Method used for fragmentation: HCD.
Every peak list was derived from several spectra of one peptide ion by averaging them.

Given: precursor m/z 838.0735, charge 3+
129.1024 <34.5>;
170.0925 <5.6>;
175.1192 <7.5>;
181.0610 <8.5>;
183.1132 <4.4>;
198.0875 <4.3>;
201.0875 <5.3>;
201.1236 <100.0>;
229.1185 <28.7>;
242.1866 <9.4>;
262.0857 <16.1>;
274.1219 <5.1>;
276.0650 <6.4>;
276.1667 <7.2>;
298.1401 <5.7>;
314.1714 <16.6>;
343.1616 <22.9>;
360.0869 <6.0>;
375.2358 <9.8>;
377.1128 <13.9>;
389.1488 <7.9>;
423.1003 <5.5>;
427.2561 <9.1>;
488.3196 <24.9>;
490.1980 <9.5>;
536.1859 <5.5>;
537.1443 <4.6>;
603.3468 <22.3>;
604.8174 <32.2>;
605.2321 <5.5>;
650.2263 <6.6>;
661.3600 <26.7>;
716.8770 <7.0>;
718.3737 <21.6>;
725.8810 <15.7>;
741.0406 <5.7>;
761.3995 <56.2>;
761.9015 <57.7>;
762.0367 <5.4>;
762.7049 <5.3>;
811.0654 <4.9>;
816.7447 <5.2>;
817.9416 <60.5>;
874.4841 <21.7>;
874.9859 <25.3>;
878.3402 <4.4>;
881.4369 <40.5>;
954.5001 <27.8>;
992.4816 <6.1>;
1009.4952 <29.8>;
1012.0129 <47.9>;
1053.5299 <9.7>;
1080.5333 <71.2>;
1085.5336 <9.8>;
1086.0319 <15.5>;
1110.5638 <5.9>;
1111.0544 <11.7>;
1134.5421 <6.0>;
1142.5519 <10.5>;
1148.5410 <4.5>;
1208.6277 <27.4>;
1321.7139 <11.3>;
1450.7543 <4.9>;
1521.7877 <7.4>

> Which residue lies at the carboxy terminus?
The residue is arginine (R).

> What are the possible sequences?
DLNM(+15.99)DC(+57.02)IIAEIKAQYDDIVTR
Match probability: 0.99

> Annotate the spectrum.
201.12 = a2; 1080.53 = y9; 817.94 = y14++; 761.90 = y13++ isotope; 761.40 = y13++; 1012.01 = y17++; 881.44 = y7; 604.82 = y10++; 1009.50 = y8; 229.12 = b2; 954.50 = y16++; 1208.63 = y10; 661.36 = y11++; 874.99 = y15++ isotope; 488.32 = y4; 343.16 = b3; 603.35 = y5; 874.48 = y15++; 718.37 = y6; 314.17 = int. IAE; 262.09 = int. NM(+15.99); 725.88 = y12++; 1086.03 = y18++ isotope; 377.11 = int. NM(+15.99)D; 1111.05 = y19-CH4SO++ isotope; 1321.71 = y11; 1142.55 = y19++; 1085.53 = y18++; 375.24 = y3; 1053.53 = y18-CH4SO++; 490.20 = b4; 242.19 = int. IK; 427.26 = int. IIAE; 389.15 = int. DC(+57.02)I; 175.12 = y1; 1521.79 = y13; 276.17 = y2; 716.88 = y12-H2O++; 276.07 = int. DC(+57.02); 1110.56 = y19-CH4SO++; 423.10 = int. M(+15.99)DC(+57.02); 536.19 = int. M(+15.99)DC(+57.02)I; 762.04 = y19+++; 201.09 = int. AE; 816.74 = precursor-CH4SO+++; 274.12 = int. C(+57.02)I; 1450.75 = y12; 537.14 = int. NM(+15.99)DC(+57.02); 878.34 = b7